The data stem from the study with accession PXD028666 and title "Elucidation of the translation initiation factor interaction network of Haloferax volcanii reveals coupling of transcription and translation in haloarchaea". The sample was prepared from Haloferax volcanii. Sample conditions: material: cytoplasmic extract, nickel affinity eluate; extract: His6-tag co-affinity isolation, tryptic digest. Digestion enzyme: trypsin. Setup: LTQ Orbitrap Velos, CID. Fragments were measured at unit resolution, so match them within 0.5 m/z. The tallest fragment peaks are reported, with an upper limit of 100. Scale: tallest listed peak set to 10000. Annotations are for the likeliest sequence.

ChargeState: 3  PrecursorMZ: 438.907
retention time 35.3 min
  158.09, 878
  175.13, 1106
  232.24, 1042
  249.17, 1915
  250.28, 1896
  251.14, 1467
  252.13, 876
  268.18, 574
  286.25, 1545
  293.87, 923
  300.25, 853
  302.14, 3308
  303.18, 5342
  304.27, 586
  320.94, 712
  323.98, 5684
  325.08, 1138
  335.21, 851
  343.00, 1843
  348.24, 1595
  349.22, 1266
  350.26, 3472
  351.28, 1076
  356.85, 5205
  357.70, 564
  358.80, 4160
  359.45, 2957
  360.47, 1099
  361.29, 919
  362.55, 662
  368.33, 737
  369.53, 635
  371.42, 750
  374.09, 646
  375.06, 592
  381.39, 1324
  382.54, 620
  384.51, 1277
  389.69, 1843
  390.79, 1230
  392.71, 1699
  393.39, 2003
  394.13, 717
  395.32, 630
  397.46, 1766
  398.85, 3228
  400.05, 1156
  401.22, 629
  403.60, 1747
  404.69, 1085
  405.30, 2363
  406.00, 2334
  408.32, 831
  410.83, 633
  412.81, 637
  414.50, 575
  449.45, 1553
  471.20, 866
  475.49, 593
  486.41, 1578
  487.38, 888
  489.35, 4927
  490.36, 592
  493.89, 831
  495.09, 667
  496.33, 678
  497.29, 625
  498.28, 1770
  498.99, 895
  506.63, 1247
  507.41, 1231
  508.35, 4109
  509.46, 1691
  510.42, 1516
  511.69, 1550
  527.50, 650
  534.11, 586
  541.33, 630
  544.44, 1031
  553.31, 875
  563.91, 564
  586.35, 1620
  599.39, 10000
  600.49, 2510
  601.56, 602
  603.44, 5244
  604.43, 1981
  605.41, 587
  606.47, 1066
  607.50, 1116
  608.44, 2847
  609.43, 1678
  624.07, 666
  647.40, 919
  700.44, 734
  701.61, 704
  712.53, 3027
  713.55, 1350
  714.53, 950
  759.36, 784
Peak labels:
b5: 599.39
y3: 303.18
y6: 603.44
b6++: 356.85
y5: 489.35
y7++: 358.80
y6++: 302.14
b6: 712.53
b5 isotope: 600.49
y6 isotope: 604.43
b4: 486.41
b8++: 449.45
y3-NH3: 286.25
b6 isotope: 713.55
y11++: 607.50
y1: 175.13
y2: 232.24
b5++: 300.25
y5 isotope: 490.36
Candidates:
* TREVIINADAGR (prob. 0.99)
Mods: none
Molecular formula: C54H95N19O19
Calculated mass: 1313.7052 Da
Explained intensity: 36%
Bond coverage: 9 of 11